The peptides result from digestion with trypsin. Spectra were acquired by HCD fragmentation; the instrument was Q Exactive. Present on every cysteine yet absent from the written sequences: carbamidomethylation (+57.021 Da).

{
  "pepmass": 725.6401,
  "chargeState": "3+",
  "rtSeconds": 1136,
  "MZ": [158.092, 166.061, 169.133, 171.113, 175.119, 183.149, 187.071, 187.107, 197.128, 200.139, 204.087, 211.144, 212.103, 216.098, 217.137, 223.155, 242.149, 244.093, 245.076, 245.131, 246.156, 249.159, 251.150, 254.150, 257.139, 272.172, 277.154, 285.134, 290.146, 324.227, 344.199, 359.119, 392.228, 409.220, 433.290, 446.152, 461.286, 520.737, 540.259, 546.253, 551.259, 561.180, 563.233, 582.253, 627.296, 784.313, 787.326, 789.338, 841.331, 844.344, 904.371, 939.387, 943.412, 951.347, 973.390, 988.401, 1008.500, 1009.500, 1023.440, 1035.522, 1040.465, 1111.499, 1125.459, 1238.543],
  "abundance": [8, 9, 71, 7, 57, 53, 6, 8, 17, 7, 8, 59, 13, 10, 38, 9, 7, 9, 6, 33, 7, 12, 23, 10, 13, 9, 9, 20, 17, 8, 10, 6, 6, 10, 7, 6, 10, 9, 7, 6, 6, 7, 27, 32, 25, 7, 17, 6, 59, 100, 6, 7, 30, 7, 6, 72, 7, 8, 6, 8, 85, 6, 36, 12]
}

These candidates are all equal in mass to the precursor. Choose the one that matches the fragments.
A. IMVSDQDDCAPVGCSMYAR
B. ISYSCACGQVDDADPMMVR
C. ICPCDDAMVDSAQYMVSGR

(A)
Series b and y, matched ions: 16 for A, 1 for B and 1 for C.

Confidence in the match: 99%
Peaks accounted for: 158.092: y1-NH3 | 175.119: y1 | 217.137: a2 | 245.131: b2 | 246.156: y2 | 254.150: int. PVG | 344.199: b3 | 359.119: int. DQD | 409.220: y3 | 446.152: int. SDQD | 520.737: y9++ | 540.259: y4 | 546.253: b5 | 627.296: y5 | 787.326: y6 | 789.338: b7 | 844.344: y7 | 904.371: b8 | 943.412: y8 | 1023.440: y9-NH3 | 1040.465: y9 | 1111.499: y10